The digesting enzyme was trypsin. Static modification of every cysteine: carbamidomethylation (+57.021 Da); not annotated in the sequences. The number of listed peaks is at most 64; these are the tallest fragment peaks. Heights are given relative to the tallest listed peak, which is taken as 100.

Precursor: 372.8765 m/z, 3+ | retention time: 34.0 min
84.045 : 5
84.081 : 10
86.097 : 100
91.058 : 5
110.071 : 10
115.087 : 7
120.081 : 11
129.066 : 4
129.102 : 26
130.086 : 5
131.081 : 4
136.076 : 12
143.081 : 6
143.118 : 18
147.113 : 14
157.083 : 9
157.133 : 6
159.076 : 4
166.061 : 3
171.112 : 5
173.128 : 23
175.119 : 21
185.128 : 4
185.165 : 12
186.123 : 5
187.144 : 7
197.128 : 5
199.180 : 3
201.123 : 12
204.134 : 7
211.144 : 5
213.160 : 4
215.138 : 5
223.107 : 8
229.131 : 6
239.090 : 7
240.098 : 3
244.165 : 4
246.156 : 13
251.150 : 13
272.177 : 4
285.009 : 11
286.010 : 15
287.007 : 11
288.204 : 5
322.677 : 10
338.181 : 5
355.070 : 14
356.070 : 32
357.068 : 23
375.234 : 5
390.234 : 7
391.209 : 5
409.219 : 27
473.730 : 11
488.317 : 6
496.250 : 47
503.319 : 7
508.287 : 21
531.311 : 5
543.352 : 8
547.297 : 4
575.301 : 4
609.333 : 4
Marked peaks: 86.097 immonium L/I, 110.071 immonium H, 136.076 immonium Y, 175.119 y1, 229.131 y2-NH3, 246.156 y2, 251.150 b2, 338.181 b3, 391.209 b4-H2O, 409.219 b4, 496.250 y4, 508.287 b5, 609.333 y5
Possible peptides:
  LHSAVISYAR, 99%
PTMs: none
Elemental formula: C50H81N15O14
Calculated mass: 1115.6087 Da
Precursor mass error: -1.0 ppm
Matched intensity: 39%
Bonds covered: 7 of 9
Order not shown by the fragments: L1-H2, S7-Y8